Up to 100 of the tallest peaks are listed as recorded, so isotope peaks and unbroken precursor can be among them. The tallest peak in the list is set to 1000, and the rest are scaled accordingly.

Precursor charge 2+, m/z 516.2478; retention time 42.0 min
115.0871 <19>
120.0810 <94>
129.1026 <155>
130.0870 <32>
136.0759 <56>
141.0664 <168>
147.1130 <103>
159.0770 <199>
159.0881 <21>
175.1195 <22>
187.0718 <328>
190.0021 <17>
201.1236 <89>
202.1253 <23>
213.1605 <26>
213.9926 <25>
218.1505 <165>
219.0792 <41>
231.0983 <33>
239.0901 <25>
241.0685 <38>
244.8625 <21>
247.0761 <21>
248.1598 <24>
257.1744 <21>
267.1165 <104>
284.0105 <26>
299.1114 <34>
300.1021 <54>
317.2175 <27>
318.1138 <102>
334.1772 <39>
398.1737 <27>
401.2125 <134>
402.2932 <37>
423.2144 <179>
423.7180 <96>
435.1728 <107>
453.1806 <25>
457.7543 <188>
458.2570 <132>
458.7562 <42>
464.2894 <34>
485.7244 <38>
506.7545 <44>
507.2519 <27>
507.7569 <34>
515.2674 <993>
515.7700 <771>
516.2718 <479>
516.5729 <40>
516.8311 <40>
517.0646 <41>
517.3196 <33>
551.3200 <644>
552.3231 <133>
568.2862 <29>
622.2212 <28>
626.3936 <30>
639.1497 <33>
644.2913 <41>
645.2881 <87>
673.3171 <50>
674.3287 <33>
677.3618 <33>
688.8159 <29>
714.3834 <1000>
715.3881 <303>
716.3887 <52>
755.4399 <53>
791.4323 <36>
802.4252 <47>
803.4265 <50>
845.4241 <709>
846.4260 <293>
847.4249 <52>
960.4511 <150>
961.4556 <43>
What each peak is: 147.1130: y1+, 218.1505: y2+, 317.2175: y3+, 464.2894: y4+, 551.3200: y5+, 714.3834: y6+, 845.4241: y7+, 423.2144: y7++, 960.4511: y8+, 187.0718: b2+, 318.1138: b3+, 129.1026: y1-H2O+, 130.0870: y1-NH3+, 201.1236: y2-NH3+, 300.1021: b3-H2O+, 159.0770: a2+, 219.0792: internal DM-CO, 247.0761: internal DM, 334.1772: internal SFV, 398.1737: internal YSF, 120.0810: imm. F, 136.0759: imm. Y, 202.1253: y2-NH3+ M+1, 423.7180: y7++ M+1, 552.3231: y5+ M+1, 715.3881: y6+ M+1, 716.3887: y6+ M+2, 846.4260: y7+ M+1, 847.4249: y7+ M+2, 961.4556: y8+ M+1
Peptide candidates:
#1 ADMYSFVAK	high, 99%
Modifications: none; Molecular formula: C47H70N10O14S; Monoisotopic mass: 1030.4794 Da; Mass error: +1.6 ppm; Source protein: Rho GTPase-activating protein 44 (ARHGAP44, Q17R89); Measured neutral mass: 1030.481 Da; Residues whose order the peaks leave open: none

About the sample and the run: The sample derives from Homo sapiens. The technique used to fragment the peptides was HCD.